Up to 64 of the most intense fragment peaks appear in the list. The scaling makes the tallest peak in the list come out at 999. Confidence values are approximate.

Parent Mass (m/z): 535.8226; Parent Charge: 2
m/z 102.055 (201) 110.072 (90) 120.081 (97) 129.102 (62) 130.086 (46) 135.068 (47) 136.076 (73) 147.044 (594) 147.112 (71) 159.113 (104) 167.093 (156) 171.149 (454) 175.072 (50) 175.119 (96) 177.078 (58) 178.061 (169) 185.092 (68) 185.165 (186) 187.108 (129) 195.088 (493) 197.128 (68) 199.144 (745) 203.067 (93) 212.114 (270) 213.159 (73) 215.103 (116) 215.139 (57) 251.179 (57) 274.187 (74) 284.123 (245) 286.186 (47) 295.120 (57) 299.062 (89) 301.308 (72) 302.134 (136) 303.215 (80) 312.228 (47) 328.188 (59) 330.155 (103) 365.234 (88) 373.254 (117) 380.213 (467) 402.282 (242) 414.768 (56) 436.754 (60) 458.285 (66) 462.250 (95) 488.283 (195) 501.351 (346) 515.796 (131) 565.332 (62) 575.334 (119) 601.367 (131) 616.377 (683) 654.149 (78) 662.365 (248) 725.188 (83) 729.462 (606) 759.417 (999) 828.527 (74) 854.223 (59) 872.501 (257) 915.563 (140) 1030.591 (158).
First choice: VVLPSLACLR [firm]
PTMs: none; Chemical formula: C48H87N13O12S; Intensity explained: 32%; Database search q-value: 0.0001; Precursor neutral mass: 1069.631 Da
Annotation: a2 at 171.149, y1 at 175.119, b2 at 199.144, b3 at 312.228, y7(2+) at 380.213, y8(2+) at 436.754, y4 at 462.250, y5 at 575.334, y6 at 662.365, y7 at 759.417, y8 at 872.501

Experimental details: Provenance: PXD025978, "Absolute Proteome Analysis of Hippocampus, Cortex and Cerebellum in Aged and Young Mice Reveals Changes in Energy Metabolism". Organism(s): Mus musculus. Digestion enzyme: trypsin. MS/MS on Q Exactive HF, fragmentation by HCD.